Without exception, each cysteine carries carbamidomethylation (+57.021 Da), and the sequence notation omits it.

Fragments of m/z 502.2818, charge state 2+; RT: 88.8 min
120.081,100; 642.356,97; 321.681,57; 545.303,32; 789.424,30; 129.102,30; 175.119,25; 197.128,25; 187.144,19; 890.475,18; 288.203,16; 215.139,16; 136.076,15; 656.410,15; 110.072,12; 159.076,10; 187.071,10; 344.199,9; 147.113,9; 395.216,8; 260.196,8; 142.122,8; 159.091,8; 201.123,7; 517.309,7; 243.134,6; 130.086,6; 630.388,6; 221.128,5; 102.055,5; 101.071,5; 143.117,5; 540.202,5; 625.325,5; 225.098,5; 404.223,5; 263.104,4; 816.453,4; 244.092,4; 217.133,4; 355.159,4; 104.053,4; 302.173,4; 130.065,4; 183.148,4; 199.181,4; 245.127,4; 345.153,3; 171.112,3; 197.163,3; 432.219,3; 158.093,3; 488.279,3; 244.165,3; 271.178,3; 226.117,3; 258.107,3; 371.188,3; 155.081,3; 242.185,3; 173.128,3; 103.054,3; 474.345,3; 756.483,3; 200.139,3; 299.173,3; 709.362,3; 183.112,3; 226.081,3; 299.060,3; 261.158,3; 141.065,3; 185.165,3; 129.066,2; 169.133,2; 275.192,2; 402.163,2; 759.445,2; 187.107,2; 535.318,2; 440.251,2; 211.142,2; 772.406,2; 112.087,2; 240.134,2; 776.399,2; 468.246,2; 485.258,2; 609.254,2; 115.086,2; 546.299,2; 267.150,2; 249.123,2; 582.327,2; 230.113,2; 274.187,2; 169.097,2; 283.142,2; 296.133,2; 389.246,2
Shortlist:
* ITFPGAELR [0.99]
Elemental formula: C46H74N12O13 | Matched intensity: 63% | Cleavages seen: 7 of 8 | Protein match: ATP-binding cassette sub-family A member 7 (Abca7, Q91V24) | Position in protein: 2054-2062
Peak labels:
120.081  immonium F
642.356  y6
321.681  y6++
545.303  y5
789.424  y7
175.119  y1
197.128  b2-H2O
187.144  a2
890.475  y8
288.203  y2
215.139  b2
344.199  b3-H2O
395.216  y7++
243.134  internal-EL
221.128  internal-TF-CO
102.055  immonium E
101.071  internal-GA-CO
625.325  y6-NH3
217.133  internal-FP-CO
355.159  internal-PGAE
245.127  internal-FP
158.093  y1-NH3
488.279  y4
271.178  y2-NH3
226.117  internal-PGA
258.107  internal-GAE
155.081  internal-PG
129.066  internal-GA
112.087  immonium R-NH3
468.246  internal-PGAEL
249.123  internal-TF

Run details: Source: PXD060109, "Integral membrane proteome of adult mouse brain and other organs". Sample origin: Mus musculus. Sample conditions: genotype: wild type; material: spleen; extract: integral membrane fraction (carbonate-extracted); time: adult. Proteolysis: trypsin.